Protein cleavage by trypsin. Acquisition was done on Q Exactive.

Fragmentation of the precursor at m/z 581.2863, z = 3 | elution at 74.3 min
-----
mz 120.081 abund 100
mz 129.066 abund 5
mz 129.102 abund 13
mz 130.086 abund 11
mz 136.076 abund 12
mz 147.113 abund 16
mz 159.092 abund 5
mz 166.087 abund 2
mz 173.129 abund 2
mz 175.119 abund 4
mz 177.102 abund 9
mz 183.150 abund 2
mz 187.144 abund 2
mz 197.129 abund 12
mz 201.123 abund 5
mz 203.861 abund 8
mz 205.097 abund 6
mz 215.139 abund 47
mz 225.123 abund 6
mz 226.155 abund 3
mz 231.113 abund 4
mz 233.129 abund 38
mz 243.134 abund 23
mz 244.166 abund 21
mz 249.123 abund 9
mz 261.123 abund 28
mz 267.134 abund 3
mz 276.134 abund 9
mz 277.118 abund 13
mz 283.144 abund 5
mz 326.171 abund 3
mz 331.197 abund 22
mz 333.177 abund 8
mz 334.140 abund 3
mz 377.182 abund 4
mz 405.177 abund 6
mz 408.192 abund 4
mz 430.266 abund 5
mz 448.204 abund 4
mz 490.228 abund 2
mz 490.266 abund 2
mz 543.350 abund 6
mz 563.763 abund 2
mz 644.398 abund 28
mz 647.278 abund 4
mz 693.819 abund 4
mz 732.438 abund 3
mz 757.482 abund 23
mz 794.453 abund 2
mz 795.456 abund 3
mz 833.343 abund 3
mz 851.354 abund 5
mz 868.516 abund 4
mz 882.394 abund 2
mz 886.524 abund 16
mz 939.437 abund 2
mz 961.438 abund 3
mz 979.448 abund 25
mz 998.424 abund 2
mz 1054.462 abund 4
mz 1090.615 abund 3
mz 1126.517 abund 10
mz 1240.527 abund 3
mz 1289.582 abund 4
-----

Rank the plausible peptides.
ELLPYFPYRDDGEK
Confidence: confident, 99%
Could also be: -

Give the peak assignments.
147.113 y1, 333.177 y3, 448.204 y4, 882.394 y7, 979.448 y8, 490.228 y8^2, 1126.517 y9, 563.763 y9^2, 1289.582 y10, 693.819 y11^2, 243.134 b2, 129.102 y1-H2O, 130.086 y1-NH3, 961.438 y8-H2O, 225.123 b2-H2O, 215.139 a2, 233.129 internal-PY-CO, 261.123 internal-PY, 408.192 internal-PYF, 647.278 internal-PYRDD, 120.081 imm F, 136.076 imm Y
Looks chimeric with: AGFEITLVSPK [z=2] - 129.066 b2, 244.166 y2, 276.134 b3, 331.197 y3, 405.177 b4, 430.266 y4, 543.350 y5, 644.398 y6, 757.482 y7, 886.524 y8, 1090.615 y10